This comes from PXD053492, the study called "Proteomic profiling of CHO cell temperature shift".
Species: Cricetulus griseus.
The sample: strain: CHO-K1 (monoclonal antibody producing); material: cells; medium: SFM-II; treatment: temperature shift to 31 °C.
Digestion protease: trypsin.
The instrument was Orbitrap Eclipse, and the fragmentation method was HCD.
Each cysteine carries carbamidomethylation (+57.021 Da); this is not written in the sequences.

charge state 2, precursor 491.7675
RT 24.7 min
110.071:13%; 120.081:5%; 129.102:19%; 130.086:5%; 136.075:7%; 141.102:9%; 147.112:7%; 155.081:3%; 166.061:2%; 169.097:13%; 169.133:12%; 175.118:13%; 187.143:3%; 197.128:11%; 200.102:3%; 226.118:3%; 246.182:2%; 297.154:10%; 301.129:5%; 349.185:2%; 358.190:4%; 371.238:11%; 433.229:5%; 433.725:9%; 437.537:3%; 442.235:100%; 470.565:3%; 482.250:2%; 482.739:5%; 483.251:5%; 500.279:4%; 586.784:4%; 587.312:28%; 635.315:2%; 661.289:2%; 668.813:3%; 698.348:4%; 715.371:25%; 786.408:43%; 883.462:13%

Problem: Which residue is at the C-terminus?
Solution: Arginine, R.

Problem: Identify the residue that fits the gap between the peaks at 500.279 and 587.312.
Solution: They sit 87.033 apart, and that matches serine (S) (residue mass 87.032).

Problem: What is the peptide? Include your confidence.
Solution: VPAQSEPVR
Probability: 0.99
Could also be: -

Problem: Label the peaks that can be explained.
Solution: {"141.102": "int. PA-28", "169.097": "int. PA", "169.133": "a2", "175.118": "y1", "197.128": "b2", "200.102": "int. AQ", "297.154": "int. PAQ", "349.185": "y6-18^2", "358.190": "y6^2", "371.238": "y3", "433.229": "y8-18^2", "433.725": "y8-17^2", "442.235": "y8^2", "483.251": "b5", "500.279": "y4", "587.312": "y5", "698.348": "y6-17", "715.371": "y6", "786.408": "y7", "883.462": "y8"}

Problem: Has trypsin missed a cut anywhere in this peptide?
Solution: Count: 0.

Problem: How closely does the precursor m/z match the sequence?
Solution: m/z calculated: 491.7694. Resulting error: -4.0 ppm.

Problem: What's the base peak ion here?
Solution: The peak at m/z 442.235 belongs to y8^2, i.e. the last 8 residues (PAQSEPVR), charge 2+.

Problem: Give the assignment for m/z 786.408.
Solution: The identity of the m/z 786.408 peak is y7: the last 7 residues (AQSEPVR), charge 1+.